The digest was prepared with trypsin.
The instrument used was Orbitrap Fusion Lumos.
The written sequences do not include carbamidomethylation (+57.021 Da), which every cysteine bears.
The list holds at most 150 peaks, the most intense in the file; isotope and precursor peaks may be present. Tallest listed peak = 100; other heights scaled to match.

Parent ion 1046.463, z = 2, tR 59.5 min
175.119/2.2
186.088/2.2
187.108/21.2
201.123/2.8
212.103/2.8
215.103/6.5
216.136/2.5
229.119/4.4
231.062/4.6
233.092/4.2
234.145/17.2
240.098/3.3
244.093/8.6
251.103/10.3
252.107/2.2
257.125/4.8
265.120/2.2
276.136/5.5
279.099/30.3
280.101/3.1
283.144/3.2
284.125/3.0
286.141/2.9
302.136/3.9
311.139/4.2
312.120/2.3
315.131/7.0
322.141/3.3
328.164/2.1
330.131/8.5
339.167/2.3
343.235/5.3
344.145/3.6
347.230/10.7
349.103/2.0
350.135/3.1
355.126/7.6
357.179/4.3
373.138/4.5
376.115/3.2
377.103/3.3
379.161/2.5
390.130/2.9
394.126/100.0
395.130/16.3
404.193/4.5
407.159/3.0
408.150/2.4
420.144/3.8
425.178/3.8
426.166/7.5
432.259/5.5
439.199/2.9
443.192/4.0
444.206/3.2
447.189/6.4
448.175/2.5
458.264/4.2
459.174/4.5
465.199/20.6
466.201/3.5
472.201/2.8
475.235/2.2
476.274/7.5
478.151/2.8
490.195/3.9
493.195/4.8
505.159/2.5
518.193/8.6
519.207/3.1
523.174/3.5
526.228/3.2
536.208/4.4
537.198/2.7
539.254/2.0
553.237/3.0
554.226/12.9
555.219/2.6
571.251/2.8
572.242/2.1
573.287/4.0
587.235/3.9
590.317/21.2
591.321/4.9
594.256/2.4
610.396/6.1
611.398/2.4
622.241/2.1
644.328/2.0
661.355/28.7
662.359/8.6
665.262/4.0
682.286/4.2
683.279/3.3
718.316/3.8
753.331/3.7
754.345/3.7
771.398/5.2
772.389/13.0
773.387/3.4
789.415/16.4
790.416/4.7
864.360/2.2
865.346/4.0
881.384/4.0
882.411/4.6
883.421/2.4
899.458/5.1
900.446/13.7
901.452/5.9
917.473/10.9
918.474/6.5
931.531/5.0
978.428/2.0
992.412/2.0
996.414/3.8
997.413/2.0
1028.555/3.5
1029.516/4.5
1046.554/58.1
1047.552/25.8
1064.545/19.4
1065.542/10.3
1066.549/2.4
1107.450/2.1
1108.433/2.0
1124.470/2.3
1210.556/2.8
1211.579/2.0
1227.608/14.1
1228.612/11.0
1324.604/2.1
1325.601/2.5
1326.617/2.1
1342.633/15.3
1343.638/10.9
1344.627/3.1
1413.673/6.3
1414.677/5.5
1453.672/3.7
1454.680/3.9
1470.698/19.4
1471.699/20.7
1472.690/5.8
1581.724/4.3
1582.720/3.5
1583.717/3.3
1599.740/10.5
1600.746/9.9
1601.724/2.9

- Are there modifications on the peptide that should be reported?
  Yes, it bears deamidation on N8.

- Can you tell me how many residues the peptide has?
  Peptide length = 18 residues.

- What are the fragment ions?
  186.088 -> int AN, 187.108 -> int DV-CO, 201.123 -> int LS, 215.103 -> int DV, 216.136 -> y2-H2O, 229.119 -> int VE, 231.062 -> int DD, 234.145 -> y2, 244.093 -> int NE, 251.103 -> a2, 252.107 -> a2 isotope, 257.125 -> int QQ, 276.136 -> int FQ, 279.099 -> b2, 280.101 -> b2 isotope, 283.144 -> int YF-CO, 286.141 -> int VEG, 311.139 -> int YF, 315.131 -> int ANE, 328.164 -> int QQA, 330.131 -> int DDV, 339.167 -> int NEL-H2O, 344.145 -> int DVE, 347.230 -> y3, 350.135 -> int AN(deam)Y, 357.179 -> int NEL, 373.138 -> int EGAN(deam), 376.115 -> b3-H2O, 394.126 -> b3, 395.130 -> b3 isotope, 404.193 -> int FQQ, 407.159 -> int GAN(deam)Y, 426.166 -> int N(deam)YF, 439.199 -> int YFQ, 443.192 -> int QANE, 458.264 -> y4-H2O, 459.174 -> int DDVE, 465.199 -> a4, 466.201 -> a4 isotope, 475.235 -> int FQQA, 476.274 -> y4, 493.195 -> b4, 554.226 -> int N(deam)YFQ, 573.287 -> y5-NH3, 590.317 -> y5, 591.321 -> y5 isotope, 622.241 -> b5, 644.328 -> y6-NH3, 661.355 -> y6, 662.359 -> y6 isotope, 771.398 -> y7-H2O, 772.389 -> y7-NH3, 773.387 -> y7-NH3 isotope, 789.415 -> y7, 790.416 -> y7 isotope, 899.458 -> y8-H2O, 900.446 -> y8-NH3, 901.452 -> y8-NH3 isotope, 917.473 -> y8, 918.474 -> y8 isotope, 1064.545 -> y9, 1065.542 -> y9 isotope, 1066.549 -> y9 2nd isotope, 1227.608 -> y10, 1228.612 -> y10 isotope, 1325.601 -> y11-NH3, 1342.633 -> y11, 1343.638 -> y11 isotope, 1413.673 -> y12, 1414.677 -> y12 isotope, 1453.672 -> y13-NH3, 1454.680 -> y13-NH3 isotope, 1470.698 -> y13, 1471.699 -> y13 isotope, 1472.690 -> y13 2nd isotope, 1581.724 -> y14-H2O, 1582.720 -> y14-H2O isotope, 1583.717 -> y14-H2O 2nd isotope, 1599.740 -> y14, 1600.746 -> y14 isotope

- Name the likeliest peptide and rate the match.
  YDDVEGAN(deam)YFQQANELSK (0.99)

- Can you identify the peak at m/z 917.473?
  The ion observed at m/z 917.473 is y8. It represents the last 8 residues (QQANELSK), charge 1+.

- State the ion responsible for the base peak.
  Peak at m/z 394.126, assigned b3: the first 3 residues (YDD), charge 1+.

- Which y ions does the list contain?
  y2, y3, y4, y5, y6, y7, y8, y9, y10, y11, y12, y13 and y14.